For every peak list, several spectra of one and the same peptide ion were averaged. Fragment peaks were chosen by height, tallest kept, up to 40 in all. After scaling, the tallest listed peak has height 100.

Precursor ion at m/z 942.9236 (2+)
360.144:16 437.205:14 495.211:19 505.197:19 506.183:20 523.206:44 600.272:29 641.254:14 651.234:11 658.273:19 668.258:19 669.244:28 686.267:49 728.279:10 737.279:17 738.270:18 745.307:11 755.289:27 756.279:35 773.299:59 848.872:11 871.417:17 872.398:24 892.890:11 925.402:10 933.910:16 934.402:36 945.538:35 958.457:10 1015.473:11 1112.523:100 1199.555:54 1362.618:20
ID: TSGNYYSPGSGTLYFDR (confident)
Modified residues: none
Formula: C84H117N21O29
Share of listed intensity explained: 82%
Order taken from the database: T1-S2, G3-N4, G11-L13, F15-R17
Annotation:
360.144 16 b4
437.205 14 y3
495.211 19 a5
505.197 19 b5-18
506.183 20 b5-17
523.206 44 b5
600.272 29 y4
641.254 14 unassigned
651.234 11 unassigned
658.273 19 a6
668.258 19 b6-18
669.244 28 b6-17
686.267 49 b6
728.279 10 unassigned
737.279 17 unassigned
738.270 18 unassigned
745.307 11 a7
755.289 27 b7-18
756.279 35 b7-17
773.299 59 b7
848.872 11 y15^2
871.417 17 y7
872.398 24 unassigned
892.890 11 unassigned
925.402 10 unassigned
933.910 16 precursor-18^2
934.402 36 precursor-17^2
945.538 35 unassigned
958.457 10 y8
1015.473 11 y9
1112.523 100 y10
1199.555 54 y11
1362.618 20 y12

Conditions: Species of origin: Zea mays. Fragmentation was carried out by CID.